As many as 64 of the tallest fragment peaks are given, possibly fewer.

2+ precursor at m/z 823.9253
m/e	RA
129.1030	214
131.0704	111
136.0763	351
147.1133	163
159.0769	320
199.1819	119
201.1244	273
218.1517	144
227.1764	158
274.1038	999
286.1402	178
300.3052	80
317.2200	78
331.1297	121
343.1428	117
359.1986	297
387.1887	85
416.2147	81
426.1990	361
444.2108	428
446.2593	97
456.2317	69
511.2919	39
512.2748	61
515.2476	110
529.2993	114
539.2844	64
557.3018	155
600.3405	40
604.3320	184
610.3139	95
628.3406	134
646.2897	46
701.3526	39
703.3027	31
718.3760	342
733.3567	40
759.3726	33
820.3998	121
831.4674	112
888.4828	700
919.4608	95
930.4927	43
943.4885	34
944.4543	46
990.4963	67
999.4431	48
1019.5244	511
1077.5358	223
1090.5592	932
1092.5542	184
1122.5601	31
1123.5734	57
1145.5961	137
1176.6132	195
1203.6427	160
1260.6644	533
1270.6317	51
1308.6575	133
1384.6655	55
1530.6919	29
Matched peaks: 129.1030 y1-H2O, 147.1133 y1, 159.0769 b2, 201.1244 y2-NH3, 218.1517 y2, 274.1038 b3, 286.1402 internal DIG, 317.2200 y3, 387.1887 b4, 416.2147 a5, 426.1990 b5-H2O, 444.2108 b5, 446.2593 y4, 529.2993 y5-H2O, 539.2844 b6-H2O, 604.3320 y6, 701.3526 y7-NH3, 718.3760 y7, 759.3726 b8, 831.4674 y8, 888.4828 y9, 1019.5244 y10, 1090.5592 y11, 1203.6427 y12, 1260.6644 y13
Top hit: SADIGIAMGINGTEVAK (0.99)
Intensity explained: 66% | Bonds covered: 14 of 16 | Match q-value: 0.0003 | Source protein: P-type Ca(2+) transporter (PF3D7_0106300, Q76NN8) | Residues whose order the peaks leave open: S1-A2, G12-T13

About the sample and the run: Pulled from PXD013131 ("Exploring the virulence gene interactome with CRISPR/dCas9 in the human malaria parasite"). Sample species: Plasmodium falciparum 3D7. Peptides were produced with trypsin as the protease. Fragmentation: HCD; instrument: Q Exactive HF-X.